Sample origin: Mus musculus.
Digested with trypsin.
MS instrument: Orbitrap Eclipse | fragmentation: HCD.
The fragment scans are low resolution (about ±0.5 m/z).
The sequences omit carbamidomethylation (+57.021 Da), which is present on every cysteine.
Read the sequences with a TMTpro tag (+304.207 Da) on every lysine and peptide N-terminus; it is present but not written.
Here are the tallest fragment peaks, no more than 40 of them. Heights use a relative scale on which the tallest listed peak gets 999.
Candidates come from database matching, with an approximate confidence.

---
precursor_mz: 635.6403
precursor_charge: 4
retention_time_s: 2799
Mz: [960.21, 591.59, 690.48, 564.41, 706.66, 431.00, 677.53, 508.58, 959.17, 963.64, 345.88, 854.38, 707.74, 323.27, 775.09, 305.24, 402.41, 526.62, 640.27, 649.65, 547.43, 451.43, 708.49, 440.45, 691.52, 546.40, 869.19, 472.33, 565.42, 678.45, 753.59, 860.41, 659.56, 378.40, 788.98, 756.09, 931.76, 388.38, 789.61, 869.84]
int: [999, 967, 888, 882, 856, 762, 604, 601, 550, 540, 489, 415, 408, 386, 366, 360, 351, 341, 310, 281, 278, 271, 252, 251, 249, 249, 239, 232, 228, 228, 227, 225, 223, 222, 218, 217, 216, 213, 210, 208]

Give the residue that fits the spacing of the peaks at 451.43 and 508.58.
The residue mass of glycine (G) is 57.02, which matches the gap of 57.15.

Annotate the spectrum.
451.43: y1 +K, 508.58: y2 +G, 753.59: y5 +SSA, 963.64: y7 +PL, 869.19: y12++, 690.48: b4, 931.76: b7 +LGA, 788.98: b10++ +VNK, 378.40: a1, 691.52: b4 isotope

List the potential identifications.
{"TANVLGAVNKPLSSAGK": 0.99}

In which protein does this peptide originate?
Sister chromatid cohesion protein PDS5 homolog B (Pds5b, Q4VA53), residues 1127 to 1143.

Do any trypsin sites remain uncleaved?
No, none.